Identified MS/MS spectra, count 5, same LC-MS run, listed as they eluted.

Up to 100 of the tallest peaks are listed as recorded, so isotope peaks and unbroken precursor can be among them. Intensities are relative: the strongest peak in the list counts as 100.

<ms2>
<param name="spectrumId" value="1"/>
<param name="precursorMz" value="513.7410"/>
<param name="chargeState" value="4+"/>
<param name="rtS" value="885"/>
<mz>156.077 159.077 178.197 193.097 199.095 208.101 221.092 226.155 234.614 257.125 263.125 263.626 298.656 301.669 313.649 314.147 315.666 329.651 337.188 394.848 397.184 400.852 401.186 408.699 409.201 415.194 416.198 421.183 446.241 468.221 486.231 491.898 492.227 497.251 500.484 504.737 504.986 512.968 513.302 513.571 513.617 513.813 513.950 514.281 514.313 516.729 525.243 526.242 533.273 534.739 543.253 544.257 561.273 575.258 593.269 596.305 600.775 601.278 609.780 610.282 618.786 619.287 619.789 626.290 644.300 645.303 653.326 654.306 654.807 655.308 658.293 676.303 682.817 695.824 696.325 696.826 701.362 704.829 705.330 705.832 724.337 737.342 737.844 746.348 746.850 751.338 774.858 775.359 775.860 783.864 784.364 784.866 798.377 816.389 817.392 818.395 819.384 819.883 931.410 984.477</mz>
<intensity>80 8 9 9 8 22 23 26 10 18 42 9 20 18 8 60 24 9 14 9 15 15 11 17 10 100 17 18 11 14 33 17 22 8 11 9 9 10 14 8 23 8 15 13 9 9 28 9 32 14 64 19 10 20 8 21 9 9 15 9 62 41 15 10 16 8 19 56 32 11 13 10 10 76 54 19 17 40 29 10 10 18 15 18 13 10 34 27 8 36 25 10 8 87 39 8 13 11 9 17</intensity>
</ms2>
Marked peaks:
156.077,y1 +H
257.125,y2 +T
314.147,y3 +G
415.194,y4 +T
208.101,y4²⁺
486.231,y5 +A
543.253,y6 +G
644.300,y7 +T
931.410,y10 +DAT
534.739,y11²⁺ +H
676.303,y14²⁺ +DPA
221.092,b2 +YG
446.241,b4 +PK
533.273,b5 +S
315.666,b6²⁺ +P
701.362,b7 +A
816.389,b8 +D
408.699,b8²⁺
984.477,b10 +PA
561.273,b11²⁺ +H
618.786,b12²⁺ +D
654.306,b13²⁺ +A
704.829,b14²⁺ +T
783.864,b16²⁺ +TG
819.384,b17²⁺ +A
397.184,y4-H2O
199.095,y4-H2O²⁺
468.221,y5-H2O
234.614,y5-H2O²⁺
525.243,y6-H2O
263.125,y6-H2O²⁺
626.290,y7-H2O
313.649,y7-H2O²⁺
751.338,y16-H2O²⁺
798.377,b8-H2O
609.780,b12-H2O²⁺
695.824,b14-H2O²⁺
746.348,b15-H2O²⁺
774.858,b16-H2O²⁺
193.097,a2
159.077,int TG
226.155,int PK
421.183,int DPAH
593.269,int PAHDAT
596.305,int PKSPAD
263.626,y6-H2O²⁺ iso1
409.201,b8²⁺ iso1
416.198,y4 iso1
526.242,y6-H2O iso1
544.257,y6 iso1
610.282,b12-H2O²⁺ iso1
619.287,b12²⁺ iso1
619.789,b12²⁺ iso2
645.303,y7 iso1
654.807,b13²⁺ iso1
655.308,b13²⁺ iso2
696.325,b14-H2O²⁺ iso1
696.826,b14-H2O²⁺ iso2
705.330,b14²⁺ iso1
705.832,b14²⁺ iso2
746.850,b15-H2O²⁺ iso1
775.359,b16-H2O²⁺ iso1
775.860,b16-H2O²⁺ iso2
784.364,b16²⁺ iso1
784.866,b16²⁺ iso2
817.392,b8 iso1
818.395,b8 iso2
819.883,b17²⁺ iso1
Top candidate: YGPKSPADPAHDATTGATGTH (high)
Protein: Uncharacterized protein (LOC112275912, A0A2K1IJ93); Residues: 492-512; Species: Physcomitrium patens; Neutral mass: 2050.935 Da; Stretches of unproven order: Y1-G2, P3-K4, P9-A10

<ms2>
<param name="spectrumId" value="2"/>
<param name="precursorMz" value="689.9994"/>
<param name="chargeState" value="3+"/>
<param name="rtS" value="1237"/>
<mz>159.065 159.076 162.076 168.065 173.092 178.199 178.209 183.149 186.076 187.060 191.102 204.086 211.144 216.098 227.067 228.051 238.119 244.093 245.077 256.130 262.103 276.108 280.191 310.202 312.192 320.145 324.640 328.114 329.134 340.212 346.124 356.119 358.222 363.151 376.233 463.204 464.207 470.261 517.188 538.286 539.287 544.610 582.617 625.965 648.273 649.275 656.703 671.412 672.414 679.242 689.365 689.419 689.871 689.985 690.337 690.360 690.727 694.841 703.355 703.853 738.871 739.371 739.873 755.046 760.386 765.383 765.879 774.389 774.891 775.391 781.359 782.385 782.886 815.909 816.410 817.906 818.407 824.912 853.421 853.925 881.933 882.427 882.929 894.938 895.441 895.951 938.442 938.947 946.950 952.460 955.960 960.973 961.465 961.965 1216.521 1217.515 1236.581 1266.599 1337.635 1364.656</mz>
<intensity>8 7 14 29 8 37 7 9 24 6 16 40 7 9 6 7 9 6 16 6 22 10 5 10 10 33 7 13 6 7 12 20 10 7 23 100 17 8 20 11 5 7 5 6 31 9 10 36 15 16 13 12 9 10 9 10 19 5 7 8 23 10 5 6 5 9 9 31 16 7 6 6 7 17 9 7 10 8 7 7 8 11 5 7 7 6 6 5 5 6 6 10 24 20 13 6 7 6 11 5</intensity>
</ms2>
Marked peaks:
262.103,y2 +NE
363.151,y3 +T
159.076,b2 +AS
256.130,b3 +P
470.261,b5 +LT
1364.656,b13
782.385,b15²⁺ +QA
817.906,b16²⁺ +A
853.421,b17²⁺ +A
960.973,b19²⁺ +TN
244.093,y2-H2O
245.077,y2-NH3
346.124,y3-NH3
648.273,y12-NH3²⁺
946.950,y18-NH3²⁺
238.119,b3-H2O
894.938,b18-H2O²⁺
952.460,b19-NH3²⁺
782.886,b15²⁺ iso1
818.407,b16²⁺ iso1
853.925,b17²⁺ iso1
895.441,b18-H2O²⁺ iso1
895.951,b18-H2O²⁺ iso2
Top candidate: ASPLTSAKDKSYDQAAATNE (fairly high)
Protein: Uncharacterized protein (LOC112284879, A9SG80); Residues: 309-328; Species: Physcomitrium patens; Neutral mass: 2066.976 Da; Stretches of unproven order: A1-S2, L4-T5, S6-D13, Q14-A15

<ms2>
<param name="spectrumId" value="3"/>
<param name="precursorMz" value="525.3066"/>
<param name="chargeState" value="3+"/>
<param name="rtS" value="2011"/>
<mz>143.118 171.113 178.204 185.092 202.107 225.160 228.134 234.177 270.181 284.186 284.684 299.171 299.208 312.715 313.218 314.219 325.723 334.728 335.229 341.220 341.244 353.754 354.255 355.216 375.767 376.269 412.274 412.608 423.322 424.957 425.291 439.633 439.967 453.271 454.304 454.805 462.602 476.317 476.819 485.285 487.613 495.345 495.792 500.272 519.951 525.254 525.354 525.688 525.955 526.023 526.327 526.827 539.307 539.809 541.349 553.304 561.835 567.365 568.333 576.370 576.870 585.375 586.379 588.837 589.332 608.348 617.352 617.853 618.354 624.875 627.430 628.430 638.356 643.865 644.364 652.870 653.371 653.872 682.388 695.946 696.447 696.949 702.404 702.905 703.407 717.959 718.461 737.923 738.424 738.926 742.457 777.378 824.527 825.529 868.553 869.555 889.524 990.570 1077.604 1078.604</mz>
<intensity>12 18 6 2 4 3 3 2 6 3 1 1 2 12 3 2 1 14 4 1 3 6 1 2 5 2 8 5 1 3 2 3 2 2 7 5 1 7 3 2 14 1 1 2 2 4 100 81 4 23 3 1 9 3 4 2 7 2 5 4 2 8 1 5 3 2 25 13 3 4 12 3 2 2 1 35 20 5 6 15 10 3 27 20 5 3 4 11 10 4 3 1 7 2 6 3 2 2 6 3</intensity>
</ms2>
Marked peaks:
627.430,y5
742.457,y6 +D
889.524,y7 +F
990.570,y8 +T
495.792,y8²⁺
1077.604,y9 +S
539.307,y9²⁺
588.837,y10²⁺ +V
617.352,y11²⁺ +G
652.870,y12²⁺ +A
702.404,y13²⁺ +V
737.923,y14²⁺ +A
171.113,b2 +VA
270.181,b3 +V
341.220,b4 +A
608.348,y11-H2O²⁺
643.865,y12-H2O²⁺
143.118,a2
228.134,int VAG
299.171,int AVAG
539.809,y9²⁺ iso1
617.853,y11²⁺ iso1
618.354,y11²⁺ iso2
628.430,y5 iso1
644.364,y12-H2O²⁺ iso1
653.371,y12²⁺ iso1
653.872,y12²⁺ iso2
702.905,y13²⁺ iso1
703.407,y13²⁺ iso2
738.424,y14²⁺ iso1
738.926,y14²⁺ iso2
1078.604,y9 iso1
Top candidate: VAVAGVSTFDPVKRK (high)
Neutral mass: 1572.898 Da; Stretches of unproven order: P11-K15

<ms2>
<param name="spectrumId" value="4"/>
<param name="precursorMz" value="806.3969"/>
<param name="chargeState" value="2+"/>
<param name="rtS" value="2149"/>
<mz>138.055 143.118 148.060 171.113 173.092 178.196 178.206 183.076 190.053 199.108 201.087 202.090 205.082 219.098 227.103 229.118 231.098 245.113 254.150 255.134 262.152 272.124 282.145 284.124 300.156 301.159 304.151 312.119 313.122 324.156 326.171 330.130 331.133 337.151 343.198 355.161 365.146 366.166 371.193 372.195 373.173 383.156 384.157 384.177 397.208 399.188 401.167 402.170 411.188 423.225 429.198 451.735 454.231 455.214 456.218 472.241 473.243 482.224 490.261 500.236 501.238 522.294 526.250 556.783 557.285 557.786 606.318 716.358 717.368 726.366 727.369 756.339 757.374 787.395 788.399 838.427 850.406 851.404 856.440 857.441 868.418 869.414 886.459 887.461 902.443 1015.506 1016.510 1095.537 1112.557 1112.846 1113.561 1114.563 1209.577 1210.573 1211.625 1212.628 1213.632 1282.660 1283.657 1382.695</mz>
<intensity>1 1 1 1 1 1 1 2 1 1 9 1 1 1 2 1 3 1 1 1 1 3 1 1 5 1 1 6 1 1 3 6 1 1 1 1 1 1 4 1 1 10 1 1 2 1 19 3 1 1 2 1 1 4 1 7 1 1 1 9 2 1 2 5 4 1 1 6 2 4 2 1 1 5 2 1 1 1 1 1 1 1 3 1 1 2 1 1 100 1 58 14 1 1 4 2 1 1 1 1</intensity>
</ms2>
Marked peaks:
262.152,y2 +SR
490.261,y4 +VE
716.358,y6 +PE
787.395,y7 +A
886.459,y8 +V
1015.506,y9 +E
1112.557,y10 +P
556.783,y10²⁺
1211.625,y11 +V
606.318,y11²⁺
1282.660,y12 +A
201.087,b2 +EA
330.130,b3 +E
401.167,b4 +A
500.236,b5 +V
1095.537,y10-NH3
183.076,b2-H2O
312.119,b3-H2O
383.156,b4-H2O
482.224,b5-H2O
173.092,a2
373.173,a4
472.241,a5
143.118,int AV-CO
171.113,int AV
199.108,int PE-CO
227.103,int PE
229.118,int EV
272.124,int AEA
282.145,int EAV-H2O
300.156,int EAV
326.171,int VPE
371.193,int AEAV
397.208,int EAVP
455.214,int PEVE
202.090,b2 iso1
301.159,int EAV iso1
313.122,b3-H2O iso1
331.133,b3 iso1
372.195,int AEAV iso1
384.157,b4-H2O iso1
402.170,b4 iso1
456.218,int PEVE iso1
473.243,a5 iso1
501.238,b5 iso1
557.285,y10²⁺ iso1
557.786,y10²⁺ iso2
788.399,y7 iso1
887.461,y8 iso1
1016.510,y9 iso1
1113.561,y10 iso1
1114.563,y10 iso2
1212.628,y11 iso1
1213.632,y11 iso2
1283.657,y12 iso1
Top candidate: EAEAVPEVAPEVESR (high)
Neutral mass: 1610.779 Da; Stretches of unproven order: E1-A2, P10-E11, V12-E13, S14-R15

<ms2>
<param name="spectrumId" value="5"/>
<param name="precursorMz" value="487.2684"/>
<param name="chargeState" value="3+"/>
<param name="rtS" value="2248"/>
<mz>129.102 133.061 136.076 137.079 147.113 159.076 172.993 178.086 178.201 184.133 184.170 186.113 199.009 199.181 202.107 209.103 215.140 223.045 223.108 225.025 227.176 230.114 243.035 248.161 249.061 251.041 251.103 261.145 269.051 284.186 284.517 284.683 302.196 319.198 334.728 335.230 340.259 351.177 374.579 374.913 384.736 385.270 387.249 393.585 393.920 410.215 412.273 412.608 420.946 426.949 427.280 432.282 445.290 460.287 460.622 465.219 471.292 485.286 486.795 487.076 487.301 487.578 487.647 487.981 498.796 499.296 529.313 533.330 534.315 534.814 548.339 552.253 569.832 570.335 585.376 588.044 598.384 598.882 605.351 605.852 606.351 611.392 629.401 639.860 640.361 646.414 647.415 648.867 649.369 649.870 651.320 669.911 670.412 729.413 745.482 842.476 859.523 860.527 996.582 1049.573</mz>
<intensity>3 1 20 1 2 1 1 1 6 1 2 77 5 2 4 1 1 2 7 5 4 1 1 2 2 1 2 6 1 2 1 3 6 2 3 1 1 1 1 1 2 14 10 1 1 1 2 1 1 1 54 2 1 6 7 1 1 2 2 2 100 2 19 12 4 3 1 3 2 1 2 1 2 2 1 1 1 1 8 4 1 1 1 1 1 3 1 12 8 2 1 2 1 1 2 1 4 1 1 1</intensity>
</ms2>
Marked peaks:
147.113,y1 +K
248.161,y2 +T
319.198,y3 +A
432.282,y4 +L
533.330,y5 +T
646.414,y6 +L
745.482,y7 +V
859.523,y8 +N
996.582,y9 +H
498.796,y9²⁺
534.315,y10²⁺ +A
569.832,y11²⁺ +A
605.351,y12²⁺ +A
648.867,y13²⁺ +S
251.103,b2 +YS
129.102,y1-H2O
639.860,y13-H2O²⁺
223.108,a2
230.114,int SAA
351.177,int HNV
136.076,imm Y
137.079,imm Y iso1
499.296,y9²⁺ iso1
534.814,y10²⁺ iso1
570.335,y11²⁺ iso1
605.852,y12²⁺ iso1
606.351,y12²⁺ iso2
640.361,y13-H2O²⁺ iso1
647.415,y6 iso1
649.369,y13²⁺ iso1
649.870,y13²⁺ iso2
860.527,y8 iso1
Top candidate: YSAAAHNVLTLATK (high)
Protein: Phytocyanin domain-containing protein (LOC112281611, A0A2K1KMZ0); Residues: 65-78; Species: Physcomitrium patens; Neutral mass: 1458.783 Da; Stretches of unproven order: none

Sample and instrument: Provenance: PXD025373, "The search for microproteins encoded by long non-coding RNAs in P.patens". Species: Physcomitrium patens. Experimental condition: material: gametophore; extract: endogenous peptides. Peptides analyzed as is, no protease digest. Precursors were fragmented using HCD; instrument: Q Exactive HF.